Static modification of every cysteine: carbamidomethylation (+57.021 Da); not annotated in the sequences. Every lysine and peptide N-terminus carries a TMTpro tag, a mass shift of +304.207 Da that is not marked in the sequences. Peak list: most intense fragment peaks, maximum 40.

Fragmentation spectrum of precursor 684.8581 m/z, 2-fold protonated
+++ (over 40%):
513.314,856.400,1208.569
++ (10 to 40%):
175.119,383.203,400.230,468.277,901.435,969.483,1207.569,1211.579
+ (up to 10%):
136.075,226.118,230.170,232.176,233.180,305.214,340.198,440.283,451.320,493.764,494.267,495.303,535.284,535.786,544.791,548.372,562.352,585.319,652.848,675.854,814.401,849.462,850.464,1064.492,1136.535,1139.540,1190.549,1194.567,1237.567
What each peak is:
175.119 y1
400.230 y4
513.314 y5
814.401 y8
901.435 y9
468.277 b1
856.400 b5
969.483 b6
383.203 y4-17
440.283 a1
675.854 p-18^2
226.118 internal PGA
136.075 Y immonium
305.214 intact tag
Assignment: YSEGDLPGAR
Chance of being right: 99%
Calculated monoisotopic mass: 1367.7006 Da
Precursor mass error: +0.8 ppm
Intensity explained: 55%
Backbone bonds with an ion: 5 of 9
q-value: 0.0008

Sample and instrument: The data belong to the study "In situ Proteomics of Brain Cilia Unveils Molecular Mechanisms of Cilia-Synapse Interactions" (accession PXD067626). The origin of the sample is Mus musculus. Conditions of this sample: extract: streptavidin-enriched biotinylated proteins; fraction: fraction 2. The proteins were cleaved with trypsin. Fragmentation by HCD.